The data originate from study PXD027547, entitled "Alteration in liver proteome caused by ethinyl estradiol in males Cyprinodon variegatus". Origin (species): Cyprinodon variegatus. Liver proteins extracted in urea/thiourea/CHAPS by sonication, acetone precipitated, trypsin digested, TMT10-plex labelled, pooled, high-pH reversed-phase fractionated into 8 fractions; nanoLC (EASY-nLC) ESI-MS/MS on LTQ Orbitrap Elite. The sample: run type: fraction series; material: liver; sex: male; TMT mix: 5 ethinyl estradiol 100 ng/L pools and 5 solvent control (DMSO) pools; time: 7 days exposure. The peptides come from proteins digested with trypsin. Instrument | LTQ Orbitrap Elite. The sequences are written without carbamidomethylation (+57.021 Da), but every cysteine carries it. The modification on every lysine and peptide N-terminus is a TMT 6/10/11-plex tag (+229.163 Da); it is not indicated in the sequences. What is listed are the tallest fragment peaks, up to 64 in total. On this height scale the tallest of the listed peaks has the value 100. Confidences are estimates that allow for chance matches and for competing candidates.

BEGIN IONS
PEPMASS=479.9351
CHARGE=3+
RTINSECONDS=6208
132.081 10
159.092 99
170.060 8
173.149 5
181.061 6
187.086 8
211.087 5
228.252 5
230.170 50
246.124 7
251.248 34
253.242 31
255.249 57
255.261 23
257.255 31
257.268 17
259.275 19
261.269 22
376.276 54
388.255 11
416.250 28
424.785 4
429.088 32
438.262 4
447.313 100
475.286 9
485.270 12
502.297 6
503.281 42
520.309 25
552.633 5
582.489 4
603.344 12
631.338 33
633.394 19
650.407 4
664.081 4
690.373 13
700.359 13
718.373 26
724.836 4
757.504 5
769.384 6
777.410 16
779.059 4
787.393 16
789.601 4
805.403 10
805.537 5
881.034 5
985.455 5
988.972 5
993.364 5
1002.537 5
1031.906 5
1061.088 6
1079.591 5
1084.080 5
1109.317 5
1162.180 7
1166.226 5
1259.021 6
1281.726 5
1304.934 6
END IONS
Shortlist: {"WSQSSWAK": 0.99}
Modified residues: only the fixed ones; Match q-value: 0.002; Precursor neutral mass: 1436.783 Da
Annotation: immonium W (159.092), whole tag (230.170), y1 (376.276), a1 (388.255), b1 (416.250), y2 (447.313), a2 (475.286), b2-H2O (485.270), b2 (503.281), a3 (603.344), b3 (631.338), y3 (633.394), a4 (690.373), b4-H2O (700.359), b4 (718.373), a5 (777.410), b5-H2O (787.393), b5 (805.403)